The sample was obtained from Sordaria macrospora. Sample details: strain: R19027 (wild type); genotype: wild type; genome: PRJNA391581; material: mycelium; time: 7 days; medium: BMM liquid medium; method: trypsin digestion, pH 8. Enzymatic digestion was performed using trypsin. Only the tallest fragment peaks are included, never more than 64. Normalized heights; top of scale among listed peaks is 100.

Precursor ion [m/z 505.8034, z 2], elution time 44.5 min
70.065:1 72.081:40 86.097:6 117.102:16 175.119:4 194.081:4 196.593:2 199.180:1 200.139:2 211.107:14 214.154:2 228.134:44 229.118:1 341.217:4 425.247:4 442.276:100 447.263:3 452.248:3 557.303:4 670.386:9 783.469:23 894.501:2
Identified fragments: 442.276 y4, 228.134 b2, 72.081 imm(V), 783.469 y7, 211.107 b2-NH3, 670.386 y6, 86.097 imm(L/I), 341.217 b3, 175.119 y1, 425.247 y4-NH3, 557.303 y5, 447.263 y8-H2O++, 200.139 a2, 894.501 y8-NH3, 229.118 int LD, 70.065 imm(P)
Candidate: VQILDPGIR [99%]
Elemental formula: C45H79N13O13; Monoisotopic mass: 1009.5920 Da; Matched intensity: 91%; Bonds covered: 5 of 8; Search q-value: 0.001; From protein: alpha-glucosidase (SMACR_08660, A0A8S8ZKC9); Species: Sordaria macrospora; Neutral mass: 1009.592 Da; Termini: one end was not made by the enzyme; Order not fixed by the main ion series: V1-Q2, P6-I8